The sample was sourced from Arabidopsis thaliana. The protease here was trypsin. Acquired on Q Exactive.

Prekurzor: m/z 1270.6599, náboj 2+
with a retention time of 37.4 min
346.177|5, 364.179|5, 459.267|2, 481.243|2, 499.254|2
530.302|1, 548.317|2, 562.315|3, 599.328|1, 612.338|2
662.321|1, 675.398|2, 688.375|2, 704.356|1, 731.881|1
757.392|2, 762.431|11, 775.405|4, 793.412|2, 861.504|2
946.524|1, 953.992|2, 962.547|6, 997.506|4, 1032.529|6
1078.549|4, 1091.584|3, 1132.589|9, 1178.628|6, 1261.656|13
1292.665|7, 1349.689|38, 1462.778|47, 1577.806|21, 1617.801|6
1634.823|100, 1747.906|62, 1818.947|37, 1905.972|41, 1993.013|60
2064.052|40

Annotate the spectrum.
346.177 = b3-H2O | 459.267 = b4-H2O | 530.302 = b5-H2O | 548.317 = b5 | 562.315 = y4 | 675.398 = y5 | 704.356 = b7-H2O | 731.881 = y13^2+ | 762.431 = y6 | 775.405 = b8-H2O | 793.412 = b8 | 861.504 = y7 | 962.547 = y8 | 1032.529 = y20^2+ | 1078.549 = b11 | 1091.584 = y9 | 1132.589 = y22^2+ | 1178.628 = y10 | 1261.656 = p-H2O^2+ | 1292.665 = y11 | 1349.689 = y12 | 1462.778 = y13 | 1577.806 = y14 | 1617.801 = y15-NH3 | 1634.823 = y15 | 1747.906 = y16 | 1818.947 = y17 | 1905.972 = y18 | 1993.013 = y19 | 2064.052 = y20

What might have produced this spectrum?
  LYSIASSALGDLGNSETVSLC(cam)VKR - 0.99

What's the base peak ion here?
That's y15 at m/z 1634.823, in other words the last 15 residues (GDLGNSETVSLCVKR), charge 1+.